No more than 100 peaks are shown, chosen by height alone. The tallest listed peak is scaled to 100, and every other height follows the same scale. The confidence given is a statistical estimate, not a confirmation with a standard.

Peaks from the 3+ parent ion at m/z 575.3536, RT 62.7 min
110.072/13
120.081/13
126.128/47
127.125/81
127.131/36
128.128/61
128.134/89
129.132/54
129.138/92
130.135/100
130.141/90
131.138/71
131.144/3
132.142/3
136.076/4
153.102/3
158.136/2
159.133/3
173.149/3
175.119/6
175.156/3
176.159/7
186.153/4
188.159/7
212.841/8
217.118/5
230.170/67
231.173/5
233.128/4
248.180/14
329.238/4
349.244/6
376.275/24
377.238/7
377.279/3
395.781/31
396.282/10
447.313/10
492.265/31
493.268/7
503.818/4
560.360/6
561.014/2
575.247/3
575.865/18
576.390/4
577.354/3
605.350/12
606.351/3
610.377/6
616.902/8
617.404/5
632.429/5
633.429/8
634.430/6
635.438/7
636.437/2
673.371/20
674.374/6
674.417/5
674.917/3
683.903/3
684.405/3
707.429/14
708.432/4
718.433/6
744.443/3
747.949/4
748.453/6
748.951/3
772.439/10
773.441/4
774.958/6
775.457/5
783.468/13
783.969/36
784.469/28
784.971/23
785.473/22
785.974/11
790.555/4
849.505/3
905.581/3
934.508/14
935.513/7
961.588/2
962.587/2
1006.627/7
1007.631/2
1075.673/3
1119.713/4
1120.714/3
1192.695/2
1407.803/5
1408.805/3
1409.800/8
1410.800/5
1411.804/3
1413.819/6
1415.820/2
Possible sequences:
- (tmt)-FDIITDGK(tmt)K(tmt) | near certain, 99%
Calculated mass: 1723.0489 Da | Share of listed intensity explained: 70% | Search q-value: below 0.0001 | From protein: Titin (TTN, A0A5F5PKC5) | Taxon: Equus caballus
Labelled peaks: reporter at 130.135, reporter at 129.138, reporter at 130.141, reporter at 128.134, reporter at 127.125, reporter at 131.138, intact tag at 230.170, reporter at 128.128, reporter at 129.132, reporter at 126.128, reporter at 127.131, b(2) at 492.265, y(3)^2+ at 395.781, y(1) at 376.275, b(6) at 934.508, imm(F) at 120.081, b(3) at 605.350, y(3)^2+ M+1 at 396.282, y(7)^2+ at 616.902, b(6) M+1 at 935.513, y(5) at 1006.627, b(1) at 377.238, b(2) M+1 at 493.268, a(1) at 349.244, y(6)^2+ at 560.360, b(4) at 718.433, y(8)^2+ at 674.417, intact tag M+1 at 231.173, y(7)^2+ M+1 at 617.404, y(3) at 790.555, y(5)^2+ at 503.818, y(6) at 1119.713, y(1) M+1 at 377.279, reporter at 131.144, a(3) at 577.354, reporter M+1 at 132.142, y(8)^2+ M+1 at 674.917, b(3) M+1 at 606.351, y(4) at 905.581, y(6) M+1 at 1120.714, y(5) M+1 at 1007.631

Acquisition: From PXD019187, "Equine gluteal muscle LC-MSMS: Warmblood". Source organism: Equus caballus. Sample conditions: strain: Warmblood; material: gluteus medius muscle; mixed groups: myofibrillar myopathy and control horses in one TMT10 set; extract: RIPA buffer protein extract, tryptic peptides. The proteins underwent trypsin digestion. Measurements were performed with Q Exactive HF as the instrument.